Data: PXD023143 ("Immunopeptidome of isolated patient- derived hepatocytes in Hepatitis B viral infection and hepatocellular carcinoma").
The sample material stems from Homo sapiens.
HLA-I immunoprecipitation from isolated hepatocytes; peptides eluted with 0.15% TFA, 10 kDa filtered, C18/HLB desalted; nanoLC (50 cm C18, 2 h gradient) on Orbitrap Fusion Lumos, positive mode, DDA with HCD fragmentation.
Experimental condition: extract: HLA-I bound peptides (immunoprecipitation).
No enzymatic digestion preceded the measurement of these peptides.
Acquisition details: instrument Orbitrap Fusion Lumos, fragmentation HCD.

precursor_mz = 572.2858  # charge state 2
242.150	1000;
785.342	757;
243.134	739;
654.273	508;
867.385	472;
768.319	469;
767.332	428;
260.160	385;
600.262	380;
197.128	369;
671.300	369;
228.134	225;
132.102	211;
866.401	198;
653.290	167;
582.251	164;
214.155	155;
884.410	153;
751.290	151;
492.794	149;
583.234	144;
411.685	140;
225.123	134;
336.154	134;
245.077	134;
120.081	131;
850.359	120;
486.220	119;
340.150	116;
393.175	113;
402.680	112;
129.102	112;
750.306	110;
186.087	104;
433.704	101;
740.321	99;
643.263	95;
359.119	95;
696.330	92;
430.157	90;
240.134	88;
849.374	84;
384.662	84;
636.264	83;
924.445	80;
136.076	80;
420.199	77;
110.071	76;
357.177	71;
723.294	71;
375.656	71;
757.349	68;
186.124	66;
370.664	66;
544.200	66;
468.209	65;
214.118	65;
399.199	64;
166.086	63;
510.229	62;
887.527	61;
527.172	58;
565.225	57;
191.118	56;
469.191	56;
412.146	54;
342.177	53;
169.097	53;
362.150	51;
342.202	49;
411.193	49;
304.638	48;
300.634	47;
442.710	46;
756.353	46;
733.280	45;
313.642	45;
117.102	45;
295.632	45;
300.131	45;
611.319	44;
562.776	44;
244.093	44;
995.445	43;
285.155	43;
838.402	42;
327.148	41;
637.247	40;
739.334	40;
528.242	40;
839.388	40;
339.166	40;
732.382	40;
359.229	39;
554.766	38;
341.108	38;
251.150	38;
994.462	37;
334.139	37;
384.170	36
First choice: QLDENANVQL
Confidence in the match: confident, 99%
Not ruled out: none
Modified residues: none; Theoretical neutral mass: 1142.5568 Da; Precursor mass error: +0.2 ppm; Backbone bonds with an ion: 8 of 9; From protein: Cytochrome P450 1A1 (CYP1A1, P04798); Taxon: Homo sapiens; Precursor neutral mass: 1142.557 Da; Order taken from the database: Q1-L2
Peak labels: 132.102 y1, 260.160 y2, 359.229 y3, 242.150 b2, 357.177 b3, 486.220 b4, 600.262 b5, 671.300 b6, 785.342 b7, 884.410 b8, 243.134 y2-NH3, 342.202 y3-NH3, 225.123 b2-NH3, 339.166 b3-H2O, 340.150 b3-NH3, 468.209 b4-H2O, 469.191 b4-NH3, 582.251 b5-H2O, 583.234 b5-NH3, 653.290 b6-H2O, 654.273 b6-NH3, 767.332 b7-H2O, 768.319 b7-NH3, 866.401 b8-H2O, 867.385 b8-NH3, 994.462 b9-H2O, 995.445 b9-NH3, 214.155 a2, 757.349 a7, 186.087 int NA, 186.124 int NV-CO, 214.118 int NV, 228.134 int VQ, 244.093 int EN, 245.077 int DE, 285.155 int ANV, 300.131 int NAN, 341.108 int DEN-H2O, 342.177 int NVQ, 359.119 int DEN, 399.199 int NANV, 430.157 int DENA